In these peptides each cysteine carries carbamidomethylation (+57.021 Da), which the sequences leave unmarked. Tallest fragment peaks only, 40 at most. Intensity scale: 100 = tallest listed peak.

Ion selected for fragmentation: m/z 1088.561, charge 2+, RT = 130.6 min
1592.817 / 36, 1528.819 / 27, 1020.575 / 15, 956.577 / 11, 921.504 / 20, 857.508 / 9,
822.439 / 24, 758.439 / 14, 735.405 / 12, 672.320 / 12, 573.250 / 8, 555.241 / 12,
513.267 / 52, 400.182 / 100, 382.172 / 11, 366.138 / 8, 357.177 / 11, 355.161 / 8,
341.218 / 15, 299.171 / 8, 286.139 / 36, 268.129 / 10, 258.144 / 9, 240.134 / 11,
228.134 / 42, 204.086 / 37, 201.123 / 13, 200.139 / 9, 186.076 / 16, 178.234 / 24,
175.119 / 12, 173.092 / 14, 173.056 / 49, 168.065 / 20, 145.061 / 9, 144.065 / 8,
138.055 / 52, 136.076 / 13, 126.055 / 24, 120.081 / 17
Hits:
- [Carbamyl]-EINLAPDSSSVVVSGLM[Oxidation]VATK [low]
Measured neutral mass: 2175.107 Da
Explained peaks:
145.061  a1+
173.056  b1+
173.092  internal AT
200.139  internal IN-CO
228.134  internal IN
258.144  a2+
268.129  b2-H2O+
286.139  b2+
299.171  internal NLA
341.218  internal INL
382.172  b3-H2O+
400.182  b3+
513.267  b4+
573.250  internal PDSSSV
735.405  y7+
758.439  y8-CH4SO+
822.439  y8+
857.508  y9-CH4SO+
921.504  y9+
956.577  y10-CH4SO+
1020.575  y10+
1528.819  y16-CH4SO+
1592.817  y16+

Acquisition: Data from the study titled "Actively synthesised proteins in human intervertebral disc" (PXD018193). In terms of species, the sample is from Homo sapiens. Sample details: material: annulus fibrosus; treatment: ex vivo explant culture with heavy arginine and lysine in hypoxia (1% oxygen); time: 7 days; medium: arginine- and lysine-free alpha-MEM with 10% dialysed FBS, Arg6 and Lys4. Enzyme used for proteolysis: trypsin. Acquired on Orbitrap Fusion Lumos with HCD.